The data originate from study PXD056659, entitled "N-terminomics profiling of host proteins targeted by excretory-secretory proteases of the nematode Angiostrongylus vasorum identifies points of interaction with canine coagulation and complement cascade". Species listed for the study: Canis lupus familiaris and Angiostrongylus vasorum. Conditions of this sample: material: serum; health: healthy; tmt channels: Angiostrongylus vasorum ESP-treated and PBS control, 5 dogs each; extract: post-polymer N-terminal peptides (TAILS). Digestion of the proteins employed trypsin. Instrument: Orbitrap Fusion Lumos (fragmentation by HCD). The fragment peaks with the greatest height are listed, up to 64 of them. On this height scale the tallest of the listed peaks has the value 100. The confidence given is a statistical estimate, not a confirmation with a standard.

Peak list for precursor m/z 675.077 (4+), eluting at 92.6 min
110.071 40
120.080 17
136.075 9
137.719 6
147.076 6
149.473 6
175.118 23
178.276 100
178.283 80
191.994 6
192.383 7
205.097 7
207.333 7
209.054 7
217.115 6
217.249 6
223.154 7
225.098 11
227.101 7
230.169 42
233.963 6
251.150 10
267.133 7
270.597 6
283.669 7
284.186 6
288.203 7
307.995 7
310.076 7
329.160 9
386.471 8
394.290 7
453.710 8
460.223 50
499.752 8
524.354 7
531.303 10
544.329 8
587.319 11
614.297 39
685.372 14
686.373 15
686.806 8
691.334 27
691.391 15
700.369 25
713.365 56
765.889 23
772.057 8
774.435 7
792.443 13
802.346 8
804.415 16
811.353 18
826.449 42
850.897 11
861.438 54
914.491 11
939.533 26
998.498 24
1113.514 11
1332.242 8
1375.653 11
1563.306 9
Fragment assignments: 713.365 (b5), 861.438 (y7), 460.223 (b2), 826.449 (b6), 230.169 (cleaved tag), 110.071 (imm(H)), 614.297 (b4), 691.334 (y5), 939.533 (b7), 998.498 (y8), 175.118 (y1), 811.353 (y13(2+)), 120.080 (imm(F)), 804.415 (y6), 685.372 (a5), 1113.514 (y9), 225.098 (int(HS)), 531.303 (y4), 251.150 (int(IH)), 499.752 (y8(2+)), 802.346 (y13-H2O(2+)), 223.154 (int(IH-CO)), 288.203 (y2)
Potential peptides: {"(+229.16)-DDPGVLIHSC(+57.02)NFDHGLC(+57.02)GWIR": 0.99}
PTMs: a TMT 6/10/11-plex tag on the N-terminus, carbamidomethylation on C10 and carbamidomethylation on C17
Molecular formula: C115[13C]4H178N33[15N]O34S2
Calculated monoisotopic mass: 2696.2791 Da